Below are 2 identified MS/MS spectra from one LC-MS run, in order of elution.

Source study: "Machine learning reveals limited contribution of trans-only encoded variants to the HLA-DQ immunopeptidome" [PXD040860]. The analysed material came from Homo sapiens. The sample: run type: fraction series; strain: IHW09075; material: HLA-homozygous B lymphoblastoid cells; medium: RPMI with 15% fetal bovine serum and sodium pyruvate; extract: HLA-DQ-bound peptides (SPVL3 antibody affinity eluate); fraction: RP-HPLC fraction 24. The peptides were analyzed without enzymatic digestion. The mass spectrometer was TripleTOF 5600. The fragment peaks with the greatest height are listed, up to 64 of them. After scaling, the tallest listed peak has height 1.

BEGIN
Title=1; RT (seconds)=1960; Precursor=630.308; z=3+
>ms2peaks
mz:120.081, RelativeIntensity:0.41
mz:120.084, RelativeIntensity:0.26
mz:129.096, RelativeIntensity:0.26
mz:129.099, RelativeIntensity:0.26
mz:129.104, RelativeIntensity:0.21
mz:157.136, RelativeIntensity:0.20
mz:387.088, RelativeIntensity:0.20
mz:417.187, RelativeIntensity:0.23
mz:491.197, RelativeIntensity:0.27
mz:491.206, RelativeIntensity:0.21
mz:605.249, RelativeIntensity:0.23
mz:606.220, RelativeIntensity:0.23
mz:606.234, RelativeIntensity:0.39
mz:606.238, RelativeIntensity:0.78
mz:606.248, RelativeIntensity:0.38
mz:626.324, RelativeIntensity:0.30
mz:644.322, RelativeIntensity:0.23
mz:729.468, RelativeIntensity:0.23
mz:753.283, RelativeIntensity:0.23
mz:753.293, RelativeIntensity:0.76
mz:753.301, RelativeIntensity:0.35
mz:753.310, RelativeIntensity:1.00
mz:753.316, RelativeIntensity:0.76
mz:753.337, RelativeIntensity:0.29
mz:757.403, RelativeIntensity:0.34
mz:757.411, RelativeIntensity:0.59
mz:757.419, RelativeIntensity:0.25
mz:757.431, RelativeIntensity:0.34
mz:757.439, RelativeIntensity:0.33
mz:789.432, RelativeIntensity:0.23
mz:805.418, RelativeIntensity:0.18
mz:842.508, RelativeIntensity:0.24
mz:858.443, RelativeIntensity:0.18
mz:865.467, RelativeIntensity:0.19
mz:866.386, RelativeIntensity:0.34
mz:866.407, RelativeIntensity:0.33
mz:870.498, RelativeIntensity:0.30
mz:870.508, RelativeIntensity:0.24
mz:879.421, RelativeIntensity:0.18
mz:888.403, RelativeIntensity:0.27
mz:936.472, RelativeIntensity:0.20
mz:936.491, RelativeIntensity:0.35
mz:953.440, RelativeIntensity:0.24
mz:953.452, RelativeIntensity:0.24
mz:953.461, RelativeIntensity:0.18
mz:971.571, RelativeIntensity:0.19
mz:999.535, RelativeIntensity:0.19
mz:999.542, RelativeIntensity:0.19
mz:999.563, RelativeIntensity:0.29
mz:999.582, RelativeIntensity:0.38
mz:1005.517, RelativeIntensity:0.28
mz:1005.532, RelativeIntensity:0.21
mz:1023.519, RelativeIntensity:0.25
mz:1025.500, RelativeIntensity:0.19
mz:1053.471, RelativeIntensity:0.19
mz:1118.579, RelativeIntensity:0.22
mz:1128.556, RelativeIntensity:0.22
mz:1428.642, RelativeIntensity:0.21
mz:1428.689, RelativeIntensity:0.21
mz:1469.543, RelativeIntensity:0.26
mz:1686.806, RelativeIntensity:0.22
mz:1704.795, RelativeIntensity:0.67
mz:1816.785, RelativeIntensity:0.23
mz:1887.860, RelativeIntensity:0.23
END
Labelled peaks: 491.206: y5; 606.238: y6; 753.301: y7; 866.386: y8; 953.440: y9; 1428.642: y13; 1704.795: y15; 888.403: y16++; 789.432: b7; 936.491: b8; 1023.519: b9; 1686.806: y15-H2O; 879.421: y16-H2O++; 1005.517: b9-H2O; 1118.579: b10-H2O; 157.136: a2; 120.081: Imm-F
ID: IAEFKEAFSLFDKDGDG (99%)
Molecular formula: C86H125N19O29; Theoretical neutral mass: 1887.8891 Da; Explained intensity: 28%; From protein: Calmodulin-1 (CALM1, P0DP23); Position in protein: 10-26; Species: Homo sapiens; Observed mass: 1887.902 Da

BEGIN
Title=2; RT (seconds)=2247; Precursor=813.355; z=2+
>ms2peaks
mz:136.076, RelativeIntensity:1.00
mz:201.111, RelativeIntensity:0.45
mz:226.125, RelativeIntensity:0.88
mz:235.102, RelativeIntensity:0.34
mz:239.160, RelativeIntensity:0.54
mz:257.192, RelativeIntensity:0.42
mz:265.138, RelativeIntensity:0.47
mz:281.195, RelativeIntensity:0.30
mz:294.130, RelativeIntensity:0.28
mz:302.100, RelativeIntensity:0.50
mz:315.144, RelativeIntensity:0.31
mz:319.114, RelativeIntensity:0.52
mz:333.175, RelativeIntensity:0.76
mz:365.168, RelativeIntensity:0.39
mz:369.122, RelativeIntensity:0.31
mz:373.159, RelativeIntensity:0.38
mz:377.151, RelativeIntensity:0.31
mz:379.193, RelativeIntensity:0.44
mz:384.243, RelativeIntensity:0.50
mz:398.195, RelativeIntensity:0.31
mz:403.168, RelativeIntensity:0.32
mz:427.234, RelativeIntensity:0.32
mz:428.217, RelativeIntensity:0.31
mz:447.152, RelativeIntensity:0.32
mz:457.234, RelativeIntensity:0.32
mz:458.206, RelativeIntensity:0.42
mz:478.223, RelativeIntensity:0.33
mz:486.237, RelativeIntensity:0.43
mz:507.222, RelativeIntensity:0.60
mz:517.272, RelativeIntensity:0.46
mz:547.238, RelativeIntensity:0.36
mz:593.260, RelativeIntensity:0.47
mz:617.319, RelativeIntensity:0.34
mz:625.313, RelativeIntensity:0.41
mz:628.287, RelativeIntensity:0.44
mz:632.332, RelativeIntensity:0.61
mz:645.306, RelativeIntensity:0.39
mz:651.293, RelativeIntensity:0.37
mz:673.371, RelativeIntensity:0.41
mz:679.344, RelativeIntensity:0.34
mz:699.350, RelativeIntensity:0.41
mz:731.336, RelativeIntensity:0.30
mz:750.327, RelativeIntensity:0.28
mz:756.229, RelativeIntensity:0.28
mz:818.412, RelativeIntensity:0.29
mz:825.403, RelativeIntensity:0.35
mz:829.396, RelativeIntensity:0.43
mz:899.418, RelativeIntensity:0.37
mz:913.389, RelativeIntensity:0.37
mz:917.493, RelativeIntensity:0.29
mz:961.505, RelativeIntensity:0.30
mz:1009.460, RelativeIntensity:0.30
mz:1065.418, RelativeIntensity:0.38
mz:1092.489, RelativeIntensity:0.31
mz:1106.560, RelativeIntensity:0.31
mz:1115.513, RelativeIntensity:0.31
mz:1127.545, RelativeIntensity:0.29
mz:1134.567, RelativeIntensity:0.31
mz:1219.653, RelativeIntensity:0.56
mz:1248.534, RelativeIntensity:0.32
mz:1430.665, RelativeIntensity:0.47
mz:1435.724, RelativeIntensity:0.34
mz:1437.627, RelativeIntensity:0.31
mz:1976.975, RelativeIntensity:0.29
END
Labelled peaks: 333.175: y3; 632.332: y6; 818.412: y7; 917.493: y8; 1134.567: y10; 1248.534: y11
ID: DDFNCNVWDALKAD (90%)
Molecular formula: C70H100N18O25S; Theoretical neutral mass: 1624.6828 Da; Explained intensity: 10%; From protein: Guanine nucleotide-binding protein G(I)/G(S)/G(T) subunit beta-1 (GNB1, P62873); Position in protein: 290-303; Species: Homo sapiens; Observed mass: 1624.695 Da